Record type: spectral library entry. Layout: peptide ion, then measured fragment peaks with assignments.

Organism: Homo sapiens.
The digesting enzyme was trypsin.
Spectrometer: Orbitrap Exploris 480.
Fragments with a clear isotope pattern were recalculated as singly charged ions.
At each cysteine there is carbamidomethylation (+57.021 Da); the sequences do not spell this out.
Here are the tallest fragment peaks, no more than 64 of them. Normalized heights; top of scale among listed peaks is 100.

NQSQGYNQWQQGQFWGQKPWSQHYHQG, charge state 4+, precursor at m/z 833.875
243.110,39 "b2"
298.120,8
315.147,9 "QW internal"
330.141,7 "b3"
341.159,14 "y3"
429.189,5 "NQW internal"
440.191,5 "b4-H2O"
458.200,5 "b4"
504.221,6 "y4"
515.223,5 "b5"
570.252,9 "y9++"
641.282,6 "y5"
661.260,9 "b6-NH3"
663.324,28
678.287,15 "b6"
809.364,5
856.376,9 "y7"
864.395,8
865.401,20
886.357,5
903.367,13 "b8-NH3"
920.390,29 "b8"
959.438,6
1012.471,9
1041.013,4
1042.971,5
1046.571,17
1049.998,18 "y17++"
1061.451,5
1089.449,11 "b9-NH3"
1097.005,6
1107.477,4
1115.514,5
1139.508,49 "y9"
1267.605,17 "y10"
1377.628,6
1435.658,6 "y12-NH3"
1452.683,43 "y12"
1633.669,5
1638.764,48 "y13"
1649.755,6
1767.819,5 "y14-H2O"
1785.833,46 "y14"
1895.876,19 "y15-H2O"
1913.887,12 "y15"
1953.888,11 "y16-NH3"
1970.914,100 "y16"
2081.946,52 "y17-NH3"
2099.969,42
2209.016,15 "y18-H2O"
2210.014,40 "y18-NH3"
2210.982,24
2227.033,39 "y18"
2378.075,7
2395.082,7 "y19-H2O"
2413.112,48 "y19"
2498.243,4
2500.278,74
2523.160,5 "y20-H2O"
2655.214,9 "y21"
2875.305,9 "y23"
2986.349,9 "y24-NH3"
3073.378,13 "y25-NH3"
3090.408,14 "y25"
Estimated confidence: 99%